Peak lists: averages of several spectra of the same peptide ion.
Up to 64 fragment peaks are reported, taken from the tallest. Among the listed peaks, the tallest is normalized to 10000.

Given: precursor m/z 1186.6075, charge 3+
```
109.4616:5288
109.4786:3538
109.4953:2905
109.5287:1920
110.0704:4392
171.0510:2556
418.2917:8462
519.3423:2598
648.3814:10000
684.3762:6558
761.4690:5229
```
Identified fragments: Imm-H 110.0704, b1 418.2917, b2 519.3423, b3 648.3814, y7 684.3762, b4 761.4690
Peptide call: [+304.2054]-LTEIFGDDSVLQFGGGTLGHPWGNAPGAVANR (prob. 60%)

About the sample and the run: The origin of the sample is Arabidopsis thaliana. Fragmentation type: HCD.